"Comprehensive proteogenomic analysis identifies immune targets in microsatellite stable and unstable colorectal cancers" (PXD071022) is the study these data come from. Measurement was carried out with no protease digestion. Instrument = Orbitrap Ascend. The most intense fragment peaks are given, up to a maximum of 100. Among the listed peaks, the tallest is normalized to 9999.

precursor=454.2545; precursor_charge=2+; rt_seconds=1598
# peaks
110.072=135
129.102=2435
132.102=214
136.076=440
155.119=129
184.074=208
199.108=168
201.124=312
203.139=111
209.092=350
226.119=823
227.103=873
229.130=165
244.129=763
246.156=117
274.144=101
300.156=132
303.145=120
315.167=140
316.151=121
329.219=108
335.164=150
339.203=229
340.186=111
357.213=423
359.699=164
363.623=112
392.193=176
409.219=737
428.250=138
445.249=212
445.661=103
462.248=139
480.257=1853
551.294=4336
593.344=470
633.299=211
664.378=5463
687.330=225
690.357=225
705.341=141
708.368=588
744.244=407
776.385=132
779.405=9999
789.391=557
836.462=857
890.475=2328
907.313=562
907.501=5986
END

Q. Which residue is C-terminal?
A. Alanine [A].

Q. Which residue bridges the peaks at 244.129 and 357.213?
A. A residue mass of 113.084, that of leucine or isoleucine (L/I), matches the observed gap of 113.084.

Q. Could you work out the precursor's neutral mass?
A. 906.494 Da; that is (m/z − 1.00728) times 2.

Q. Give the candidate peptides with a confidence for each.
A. {"KDIAAYRA": "firm, 99%"}

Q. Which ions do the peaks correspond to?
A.
779.405 → y7
907.501 → precursor
664.378 → y6
551.294 → y5
480.257 → y4
227.103 → b2-NH3
226.119 → b2-H2O
244.129 → b2
409.219 → y3
136.076 → imm Y
357.213 → b3
339.203 → b3-H2O
445.249 → precursor-H2O++
392.193 → y3-NH3
229.130 → y2-NH3
462.248 → y4-H2O
428.250 → b4
300.156 → int. DIA
246.156 → y2
340.186 → b3-NH3
329.219 → a3

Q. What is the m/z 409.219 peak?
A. That peak, m/z 409.219, is y3: the last 3 residues (YRA), charge 1+.

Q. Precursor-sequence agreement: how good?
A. From the calculated m/z, 454.2534, an error of +2.3 ppm follows.